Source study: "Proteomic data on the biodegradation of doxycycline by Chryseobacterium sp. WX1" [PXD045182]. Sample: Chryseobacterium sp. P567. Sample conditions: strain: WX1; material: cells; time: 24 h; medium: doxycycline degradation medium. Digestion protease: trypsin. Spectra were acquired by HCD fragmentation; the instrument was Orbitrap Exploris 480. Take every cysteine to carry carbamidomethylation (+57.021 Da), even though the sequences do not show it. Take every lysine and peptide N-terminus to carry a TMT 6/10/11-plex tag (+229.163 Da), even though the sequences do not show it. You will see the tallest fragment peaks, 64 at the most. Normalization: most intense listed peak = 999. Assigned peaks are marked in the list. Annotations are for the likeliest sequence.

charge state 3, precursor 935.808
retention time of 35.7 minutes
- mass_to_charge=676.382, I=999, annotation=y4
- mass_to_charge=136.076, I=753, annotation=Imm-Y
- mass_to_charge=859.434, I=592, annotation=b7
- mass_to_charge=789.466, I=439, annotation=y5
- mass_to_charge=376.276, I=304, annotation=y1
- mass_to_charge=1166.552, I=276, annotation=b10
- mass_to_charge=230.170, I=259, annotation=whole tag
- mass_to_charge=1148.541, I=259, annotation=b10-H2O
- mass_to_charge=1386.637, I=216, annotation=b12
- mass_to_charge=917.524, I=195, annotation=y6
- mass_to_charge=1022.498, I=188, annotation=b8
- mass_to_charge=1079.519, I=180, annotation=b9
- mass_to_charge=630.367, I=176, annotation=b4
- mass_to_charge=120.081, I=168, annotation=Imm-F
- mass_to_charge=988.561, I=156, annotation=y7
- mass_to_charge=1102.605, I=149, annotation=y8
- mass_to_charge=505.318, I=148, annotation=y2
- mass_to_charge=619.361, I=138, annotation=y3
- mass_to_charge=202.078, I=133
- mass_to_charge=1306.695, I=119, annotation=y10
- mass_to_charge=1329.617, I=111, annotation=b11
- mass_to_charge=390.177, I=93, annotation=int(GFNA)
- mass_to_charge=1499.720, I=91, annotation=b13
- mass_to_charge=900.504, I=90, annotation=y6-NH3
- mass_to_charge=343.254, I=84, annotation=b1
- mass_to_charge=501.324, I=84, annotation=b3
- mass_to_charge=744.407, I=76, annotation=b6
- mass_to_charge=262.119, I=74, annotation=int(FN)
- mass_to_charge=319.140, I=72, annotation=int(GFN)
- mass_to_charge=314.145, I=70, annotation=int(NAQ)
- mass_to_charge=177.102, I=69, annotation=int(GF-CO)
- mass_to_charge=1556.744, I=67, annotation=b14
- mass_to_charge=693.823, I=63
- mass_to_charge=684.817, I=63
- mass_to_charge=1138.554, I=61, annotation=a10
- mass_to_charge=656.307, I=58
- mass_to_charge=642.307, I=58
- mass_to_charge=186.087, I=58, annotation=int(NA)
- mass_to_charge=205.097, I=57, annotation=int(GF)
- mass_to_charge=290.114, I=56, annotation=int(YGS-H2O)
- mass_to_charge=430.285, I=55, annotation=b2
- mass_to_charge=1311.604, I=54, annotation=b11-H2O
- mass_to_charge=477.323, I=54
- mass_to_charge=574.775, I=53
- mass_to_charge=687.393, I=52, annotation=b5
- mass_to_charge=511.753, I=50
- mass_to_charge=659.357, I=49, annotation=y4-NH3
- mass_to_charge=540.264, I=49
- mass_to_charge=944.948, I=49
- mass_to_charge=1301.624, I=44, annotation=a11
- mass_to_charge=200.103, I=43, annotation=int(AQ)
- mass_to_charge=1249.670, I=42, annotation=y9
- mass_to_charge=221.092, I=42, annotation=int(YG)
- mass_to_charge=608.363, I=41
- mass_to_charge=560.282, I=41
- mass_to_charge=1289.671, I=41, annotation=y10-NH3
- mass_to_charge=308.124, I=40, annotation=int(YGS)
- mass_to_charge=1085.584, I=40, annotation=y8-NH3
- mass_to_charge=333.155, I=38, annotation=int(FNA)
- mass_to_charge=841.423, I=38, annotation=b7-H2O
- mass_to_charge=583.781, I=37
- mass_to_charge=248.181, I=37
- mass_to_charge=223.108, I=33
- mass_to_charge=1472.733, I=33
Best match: ISAEGGDYGSYGLGFNAQIGNEK
Probability correct: 99%
Modifications: only the fixed ones
Molecular formula: C118[13C]8H191N29[15N]2O41
Theoretical neutral mass: 2804.4023 Da
Share of listed intensity explained: 90%
Cleavages seen: 22 of 22
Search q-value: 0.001
Protein: TonB-dependent receptor (EU348_21910, A0A411DTE8)
Position in protein: 162-184
Measured neutral mass: 2804.402 Da
Order taken from the database: none